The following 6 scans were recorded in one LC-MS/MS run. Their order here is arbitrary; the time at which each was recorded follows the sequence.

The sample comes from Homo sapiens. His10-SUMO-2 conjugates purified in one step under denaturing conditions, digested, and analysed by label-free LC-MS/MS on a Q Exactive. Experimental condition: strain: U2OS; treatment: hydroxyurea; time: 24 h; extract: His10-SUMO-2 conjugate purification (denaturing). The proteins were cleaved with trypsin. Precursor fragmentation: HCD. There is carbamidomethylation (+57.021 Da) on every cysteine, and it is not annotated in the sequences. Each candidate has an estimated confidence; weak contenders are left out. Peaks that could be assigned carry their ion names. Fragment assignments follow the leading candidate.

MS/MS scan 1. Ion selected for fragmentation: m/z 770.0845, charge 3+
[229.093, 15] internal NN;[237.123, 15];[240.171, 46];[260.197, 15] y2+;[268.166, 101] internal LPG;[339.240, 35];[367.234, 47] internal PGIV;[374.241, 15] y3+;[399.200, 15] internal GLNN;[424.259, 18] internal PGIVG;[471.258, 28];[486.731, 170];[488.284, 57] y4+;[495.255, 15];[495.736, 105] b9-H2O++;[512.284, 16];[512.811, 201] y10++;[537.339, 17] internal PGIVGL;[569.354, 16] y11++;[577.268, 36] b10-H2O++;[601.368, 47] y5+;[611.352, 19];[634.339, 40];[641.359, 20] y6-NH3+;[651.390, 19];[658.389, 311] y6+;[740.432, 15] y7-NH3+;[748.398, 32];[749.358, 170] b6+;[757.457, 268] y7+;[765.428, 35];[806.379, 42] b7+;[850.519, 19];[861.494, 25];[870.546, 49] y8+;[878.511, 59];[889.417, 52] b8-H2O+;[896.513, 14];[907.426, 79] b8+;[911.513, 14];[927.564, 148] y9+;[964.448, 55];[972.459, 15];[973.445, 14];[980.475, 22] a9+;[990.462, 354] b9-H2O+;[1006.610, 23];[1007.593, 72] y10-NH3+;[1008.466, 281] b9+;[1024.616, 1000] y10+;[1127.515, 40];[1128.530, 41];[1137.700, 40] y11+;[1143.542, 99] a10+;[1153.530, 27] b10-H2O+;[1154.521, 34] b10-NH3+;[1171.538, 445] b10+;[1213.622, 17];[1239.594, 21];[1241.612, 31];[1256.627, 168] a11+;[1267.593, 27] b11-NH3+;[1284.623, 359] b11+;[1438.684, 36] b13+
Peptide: [Carbamyl]-LSRAYDGTTYLPGIVGLNNIK
Match probability: 0.99
Retention time: 83.2 min

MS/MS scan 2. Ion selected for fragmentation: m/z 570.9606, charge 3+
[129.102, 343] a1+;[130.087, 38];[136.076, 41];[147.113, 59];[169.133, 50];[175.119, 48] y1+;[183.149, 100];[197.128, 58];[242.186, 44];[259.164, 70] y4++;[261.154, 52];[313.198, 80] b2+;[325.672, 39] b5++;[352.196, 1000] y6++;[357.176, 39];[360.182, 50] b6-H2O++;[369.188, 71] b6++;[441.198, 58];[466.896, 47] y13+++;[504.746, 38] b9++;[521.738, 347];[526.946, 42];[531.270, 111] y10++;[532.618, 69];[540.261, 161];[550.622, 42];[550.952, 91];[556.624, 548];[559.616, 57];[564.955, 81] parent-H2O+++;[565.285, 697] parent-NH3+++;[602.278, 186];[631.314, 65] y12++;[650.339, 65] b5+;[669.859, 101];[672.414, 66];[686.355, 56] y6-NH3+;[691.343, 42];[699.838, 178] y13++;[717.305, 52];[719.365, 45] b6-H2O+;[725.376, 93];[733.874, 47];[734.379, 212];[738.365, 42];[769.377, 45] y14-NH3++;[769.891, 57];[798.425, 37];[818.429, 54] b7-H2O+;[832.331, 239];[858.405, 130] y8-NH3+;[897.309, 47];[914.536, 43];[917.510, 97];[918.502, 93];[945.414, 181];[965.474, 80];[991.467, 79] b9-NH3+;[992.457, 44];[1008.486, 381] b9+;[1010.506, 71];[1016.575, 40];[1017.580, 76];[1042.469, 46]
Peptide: [Carbamyl]-LRHAESVGDGERVSR
Match probability: 0.99
Retention time: 28.6 min

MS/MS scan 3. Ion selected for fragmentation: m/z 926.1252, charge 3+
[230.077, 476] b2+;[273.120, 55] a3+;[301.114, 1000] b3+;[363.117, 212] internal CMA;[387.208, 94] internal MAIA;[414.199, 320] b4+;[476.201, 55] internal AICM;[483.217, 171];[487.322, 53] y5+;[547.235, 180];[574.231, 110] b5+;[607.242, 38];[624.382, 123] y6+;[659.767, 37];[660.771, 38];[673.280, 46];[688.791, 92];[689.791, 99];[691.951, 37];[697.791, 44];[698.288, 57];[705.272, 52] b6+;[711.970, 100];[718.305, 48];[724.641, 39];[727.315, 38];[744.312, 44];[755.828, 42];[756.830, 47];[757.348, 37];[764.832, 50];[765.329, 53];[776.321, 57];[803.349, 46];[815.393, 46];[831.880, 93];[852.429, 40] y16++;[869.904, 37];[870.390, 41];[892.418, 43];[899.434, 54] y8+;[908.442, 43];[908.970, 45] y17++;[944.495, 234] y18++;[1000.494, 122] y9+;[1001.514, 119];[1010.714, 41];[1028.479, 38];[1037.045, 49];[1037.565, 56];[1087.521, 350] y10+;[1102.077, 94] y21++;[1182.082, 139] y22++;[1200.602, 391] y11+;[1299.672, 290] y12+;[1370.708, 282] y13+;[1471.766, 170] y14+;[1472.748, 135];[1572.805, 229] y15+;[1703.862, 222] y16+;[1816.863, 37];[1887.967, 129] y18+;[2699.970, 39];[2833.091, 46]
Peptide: [Carbamyl]-GEAICMAIALMTTAVISTCDHGIVAK
Match probability: 0.99
Retention time: 103.2 min

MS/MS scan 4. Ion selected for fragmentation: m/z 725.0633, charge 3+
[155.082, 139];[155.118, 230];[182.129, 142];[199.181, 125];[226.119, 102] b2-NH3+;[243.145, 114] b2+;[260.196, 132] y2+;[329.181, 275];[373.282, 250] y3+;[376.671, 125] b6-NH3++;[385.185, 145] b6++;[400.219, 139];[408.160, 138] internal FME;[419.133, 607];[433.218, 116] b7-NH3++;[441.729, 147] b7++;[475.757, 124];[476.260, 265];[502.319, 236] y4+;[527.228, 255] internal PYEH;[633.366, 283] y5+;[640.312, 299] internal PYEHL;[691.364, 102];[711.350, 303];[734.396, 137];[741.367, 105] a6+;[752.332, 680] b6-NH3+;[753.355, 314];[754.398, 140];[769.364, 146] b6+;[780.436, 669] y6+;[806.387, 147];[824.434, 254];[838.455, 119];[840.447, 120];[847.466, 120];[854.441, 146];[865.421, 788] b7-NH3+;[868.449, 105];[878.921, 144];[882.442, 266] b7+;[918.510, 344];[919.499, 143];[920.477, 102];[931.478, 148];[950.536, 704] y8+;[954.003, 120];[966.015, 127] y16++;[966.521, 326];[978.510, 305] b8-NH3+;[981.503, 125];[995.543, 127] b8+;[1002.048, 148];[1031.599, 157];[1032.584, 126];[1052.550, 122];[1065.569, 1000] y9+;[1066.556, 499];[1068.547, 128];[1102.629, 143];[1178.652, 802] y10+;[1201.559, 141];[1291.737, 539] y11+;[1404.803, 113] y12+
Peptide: [Carbamyl]-KAPYEHLIIDGLFMEILK
Match probability: 0.99
Retention time: 100.4 min

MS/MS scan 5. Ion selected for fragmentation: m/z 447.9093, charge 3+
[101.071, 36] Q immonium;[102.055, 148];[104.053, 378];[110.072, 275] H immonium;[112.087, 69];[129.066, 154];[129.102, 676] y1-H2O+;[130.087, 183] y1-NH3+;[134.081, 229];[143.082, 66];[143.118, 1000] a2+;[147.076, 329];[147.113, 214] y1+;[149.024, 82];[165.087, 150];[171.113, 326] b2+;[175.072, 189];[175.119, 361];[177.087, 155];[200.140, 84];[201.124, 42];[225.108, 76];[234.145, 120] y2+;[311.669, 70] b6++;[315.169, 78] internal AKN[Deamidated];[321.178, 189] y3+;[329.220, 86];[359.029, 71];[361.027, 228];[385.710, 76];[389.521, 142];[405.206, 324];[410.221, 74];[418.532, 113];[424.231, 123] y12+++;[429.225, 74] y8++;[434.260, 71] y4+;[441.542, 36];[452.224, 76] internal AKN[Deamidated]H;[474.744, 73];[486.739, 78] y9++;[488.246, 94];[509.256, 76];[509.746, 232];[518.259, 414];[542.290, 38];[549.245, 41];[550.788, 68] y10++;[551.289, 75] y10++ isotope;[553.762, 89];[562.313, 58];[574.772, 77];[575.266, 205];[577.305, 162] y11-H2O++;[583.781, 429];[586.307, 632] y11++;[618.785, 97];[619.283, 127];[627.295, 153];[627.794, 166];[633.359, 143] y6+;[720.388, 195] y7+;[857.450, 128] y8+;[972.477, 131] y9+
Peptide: AVAKN[Deamidated]HSAQLSSK
Match probability: 0.99
Retention time: 8.8 min

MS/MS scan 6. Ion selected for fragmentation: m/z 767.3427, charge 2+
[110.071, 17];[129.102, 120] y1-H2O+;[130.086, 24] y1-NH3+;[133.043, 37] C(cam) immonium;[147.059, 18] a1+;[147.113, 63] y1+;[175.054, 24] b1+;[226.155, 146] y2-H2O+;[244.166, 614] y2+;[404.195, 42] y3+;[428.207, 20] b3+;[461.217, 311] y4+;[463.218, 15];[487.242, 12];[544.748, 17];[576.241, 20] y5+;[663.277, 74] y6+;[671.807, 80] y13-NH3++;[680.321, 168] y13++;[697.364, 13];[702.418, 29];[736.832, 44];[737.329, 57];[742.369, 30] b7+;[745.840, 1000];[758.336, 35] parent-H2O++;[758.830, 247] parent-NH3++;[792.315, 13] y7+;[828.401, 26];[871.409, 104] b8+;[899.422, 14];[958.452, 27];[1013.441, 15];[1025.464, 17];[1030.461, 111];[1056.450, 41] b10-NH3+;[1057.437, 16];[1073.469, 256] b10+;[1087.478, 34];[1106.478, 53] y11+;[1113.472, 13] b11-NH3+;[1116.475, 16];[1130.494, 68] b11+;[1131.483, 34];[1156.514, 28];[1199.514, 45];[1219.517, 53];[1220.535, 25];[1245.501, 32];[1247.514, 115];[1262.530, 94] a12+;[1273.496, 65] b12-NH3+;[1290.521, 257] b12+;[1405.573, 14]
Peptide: [Carbamyl]-MPRGGSLESDGCPK
Match probability: 0.99
Retention time: 35.6 min